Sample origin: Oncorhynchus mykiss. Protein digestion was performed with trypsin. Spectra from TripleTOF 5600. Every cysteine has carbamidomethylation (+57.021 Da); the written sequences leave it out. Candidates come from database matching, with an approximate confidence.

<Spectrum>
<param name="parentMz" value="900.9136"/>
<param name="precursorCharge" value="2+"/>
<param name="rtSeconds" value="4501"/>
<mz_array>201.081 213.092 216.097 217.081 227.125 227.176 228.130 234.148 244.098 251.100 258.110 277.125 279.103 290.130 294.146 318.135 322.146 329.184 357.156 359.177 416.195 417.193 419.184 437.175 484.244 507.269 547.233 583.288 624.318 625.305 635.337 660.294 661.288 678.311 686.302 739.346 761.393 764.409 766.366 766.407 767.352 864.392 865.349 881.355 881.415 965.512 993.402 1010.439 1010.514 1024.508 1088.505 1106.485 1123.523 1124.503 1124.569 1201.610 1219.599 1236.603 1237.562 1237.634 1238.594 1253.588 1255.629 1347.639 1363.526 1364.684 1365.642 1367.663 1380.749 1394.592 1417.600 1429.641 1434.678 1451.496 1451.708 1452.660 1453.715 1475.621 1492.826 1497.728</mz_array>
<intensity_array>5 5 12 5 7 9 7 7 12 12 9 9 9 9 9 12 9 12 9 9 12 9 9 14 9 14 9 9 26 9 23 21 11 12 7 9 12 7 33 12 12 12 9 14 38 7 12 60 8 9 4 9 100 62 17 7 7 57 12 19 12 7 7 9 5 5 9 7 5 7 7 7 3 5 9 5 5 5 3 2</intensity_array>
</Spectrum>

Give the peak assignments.
507.269 y4, 635.337 y5, 766.366 y6, 1010.439 y8, 1123.523 y9, 1236.603 y10, 1364.684 y11, 1451.708 y12, 437.175 b4, 678.311 b6, 993.402 y8-NH3, 1106.485 y9-NH3, 1219.599 y10-NH3, 1347.639 y11-NH3, 1434.678 y12-NH3, 660.294 b6-H2O, 661.288 b6-NH3, 322.146 a3, 329.184 internal-SQL

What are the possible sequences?
ADYSQLLEDMQNAFR
Chance of being right: 99%

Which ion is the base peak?
The ion observed at m/z 1123.523 is y9. It represents the last 9 residues (LEDMQNAFR), charge 1+.